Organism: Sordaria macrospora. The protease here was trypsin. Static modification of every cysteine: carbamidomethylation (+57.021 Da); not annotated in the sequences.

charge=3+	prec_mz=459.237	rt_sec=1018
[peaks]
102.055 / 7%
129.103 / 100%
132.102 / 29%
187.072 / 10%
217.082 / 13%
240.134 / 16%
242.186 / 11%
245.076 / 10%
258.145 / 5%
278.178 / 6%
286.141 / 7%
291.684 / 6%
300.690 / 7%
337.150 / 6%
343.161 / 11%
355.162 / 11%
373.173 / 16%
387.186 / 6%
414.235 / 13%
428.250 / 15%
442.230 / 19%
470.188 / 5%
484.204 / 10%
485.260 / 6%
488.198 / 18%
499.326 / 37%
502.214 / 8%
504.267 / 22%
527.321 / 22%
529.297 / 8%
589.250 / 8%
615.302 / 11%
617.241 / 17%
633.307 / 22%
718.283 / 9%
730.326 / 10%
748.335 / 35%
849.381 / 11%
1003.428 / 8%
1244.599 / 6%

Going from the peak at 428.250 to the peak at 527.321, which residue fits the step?
Spacing 99.071 -> valine (V), residue mass 99.068.

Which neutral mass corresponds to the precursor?
(m/z − 1.00728) × 3 = 1374.689 Da.

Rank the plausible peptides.
LKGEVTDEKDEL
Conf.: very high

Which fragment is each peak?
102.06 Imm-E; 132.10 y1; 242.19 b2; 286.14 int GEV; 355.16 int DEK-18; 373.17 int DEK; 387.19 int GEVT; 414.24 int KGEV; 428.25 b4; 488.20 int DEKD; 499.33 a5; 502.21 int EKDE; 504.27 y4; 527.32 b5; 615.30 y5-18; 633.31 y5; 730.33 y6-18; 748.34 y6; 849.38 y7; 1244.60 b11

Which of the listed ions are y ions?
y1, y4, y5, y6 and y7.

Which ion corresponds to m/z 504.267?
The peak at m/z 504.267 comes from y4, that is, the last 4 residues (KDEL), charge 1+.

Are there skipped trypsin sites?
2 missed, following K2 and K9.